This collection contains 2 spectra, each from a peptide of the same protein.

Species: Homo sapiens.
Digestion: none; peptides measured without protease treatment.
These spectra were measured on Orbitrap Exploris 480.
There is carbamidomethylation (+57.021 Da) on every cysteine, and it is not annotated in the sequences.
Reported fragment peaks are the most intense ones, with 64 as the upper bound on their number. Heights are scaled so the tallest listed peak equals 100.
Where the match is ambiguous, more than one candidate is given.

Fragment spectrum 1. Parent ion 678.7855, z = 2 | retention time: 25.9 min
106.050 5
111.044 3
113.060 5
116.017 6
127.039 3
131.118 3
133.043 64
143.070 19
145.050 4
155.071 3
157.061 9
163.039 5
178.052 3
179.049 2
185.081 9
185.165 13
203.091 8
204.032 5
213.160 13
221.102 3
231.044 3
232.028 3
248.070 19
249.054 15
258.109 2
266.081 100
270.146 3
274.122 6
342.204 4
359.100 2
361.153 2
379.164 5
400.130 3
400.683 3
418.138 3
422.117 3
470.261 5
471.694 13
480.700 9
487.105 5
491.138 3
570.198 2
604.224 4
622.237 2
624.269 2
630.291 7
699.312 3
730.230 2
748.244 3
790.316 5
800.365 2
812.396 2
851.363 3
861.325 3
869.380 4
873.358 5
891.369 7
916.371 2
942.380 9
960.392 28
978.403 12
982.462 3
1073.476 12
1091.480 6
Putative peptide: IVEQCCTSICS 0.99
Fragment ions:
106.050 5 y1+
111.044 3 unknown
113.060 5 unknown
116.017 6 unknown
127.039 3 unknown
131.118 3 unknown
133.043 64 immonium C(cam)
143.070 19 unknown
145.050 4 unknown
155.071 3 unknown
157.061 9 unknown
163.039 5 unknown
178.052 3 unknown
179.049 2 unknown
185.081 9 unknown
185.165 13 a2+
203.091 8 unknown
204.032 5 unknown
213.160 13 b2+
221.102 3 unknown
231.044 3 unknown
232.028 3 unknown
248.070 19 y2-H2O+
249.054 15 unknown
258.109 2 int. EQ
266.081 100 y2+
270.146 3 unknown
274.122 6 int. IC
342.204 4 b3+
359.100 2 unknown
361.153 2 y3-H2O+
379.164 5 y3+
400.130 3 int. EQC-H2O
400.683 3 unknown
418.138 3 int. EQC
422.117 3 int. CCT
470.261 5 b4+
471.694 13 unknown
480.700 9 unknown
487.105 5 unknown
491.138 3 unknown
570.198 2 unknown
604.224 4 unknown
622.237 2 unknown
624.269 2 unknown
630.291 7 b5+
699.312 3 unknown
730.230 2 unknown
748.244 3 unknown
790.316 5 b6+
800.365 2 unknown
812.396 2 unknown
851.363 3 unknown
861.325 3 unknown
869.380 4 unknown
873.358 5 b7-H2O+
891.369 7 b7+
916.371 2 unknown
942.380 9 unknown
960.392 28 b8-H2O+
978.403 12 b8+
982.462 3 unknown
1073.476 12 b9-H2O+
1091.480 6 b9+

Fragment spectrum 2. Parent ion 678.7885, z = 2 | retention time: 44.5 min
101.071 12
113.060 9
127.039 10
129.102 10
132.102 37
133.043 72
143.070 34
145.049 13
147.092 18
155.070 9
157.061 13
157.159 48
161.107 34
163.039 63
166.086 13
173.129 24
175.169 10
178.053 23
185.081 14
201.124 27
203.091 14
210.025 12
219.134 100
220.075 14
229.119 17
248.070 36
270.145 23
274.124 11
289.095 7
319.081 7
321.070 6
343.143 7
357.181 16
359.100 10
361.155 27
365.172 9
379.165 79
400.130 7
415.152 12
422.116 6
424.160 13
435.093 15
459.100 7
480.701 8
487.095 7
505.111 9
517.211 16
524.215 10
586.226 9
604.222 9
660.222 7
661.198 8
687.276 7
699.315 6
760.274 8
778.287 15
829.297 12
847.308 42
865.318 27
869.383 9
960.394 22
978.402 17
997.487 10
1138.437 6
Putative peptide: VEQCCTSICSL 0.99
Fragment ions:
101.071 12 immonium Q
113.060 9 unknown
127.039 10 unknown
129.102 10 unknown
132.102 37 y1+
133.043 72 immonium C(cam)
143.070 34 unknown
145.049 13 unknown
147.092 18 unknown
155.070 9 unknown
157.061 13 unknown
157.159 48 unknown
161.107 34 unknown
163.039 63 unknown
166.086 13 unknown
173.129 24 unknown
175.169 10 unknown
178.053 23 unknown
185.081 14 unknown
201.124 27 a2+
203.091 14 unknown
210.025 12 unknown
219.134 100 y2+
220.075 14 unknown
229.119 17 b2+
248.070 36 unknown
270.145 23 unknown
274.124 11 unknown
289.095 7 unknown
319.081 7 unknown
321.070 6 unknown
343.143 7 unknown
357.181 16 b3+
359.100 10 unknown
361.155 27 y3-H2O+
365.172 9 unknown
379.165 79 y3+
400.130 7 unknown
415.152 12 unknown
422.116 6 int. CCT
424.160 13 unknown
435.093 15 unknown
459.100 7 unknown
480.701 8 unknown
487.095 7 unknown
505.111 9 unknown
517.211 16 b4+
524.215 10 unknown
586.226 9 unknown
604.222 9 unknown
660.222 7 unknown
661.198 8 unknown
687.276 7 unknown
699.315 6 unknown
760.274 8 b6-H2O+
778.287 15 b6+
829.297 12 unknown
847.308 42 b7-H2O+
865.318 27 b7+
869.383 9 unknown
960.394 22 b8-H2O+
978.402 17 b8+
997.487 10 unknown
1138.437 6 b9+

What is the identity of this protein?
Insulin (INS, P01308).

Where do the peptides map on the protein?
IVEQCCTSICS (91-101), VEQCCTSICSL (92-102).

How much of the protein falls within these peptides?
12/110 residues (11%).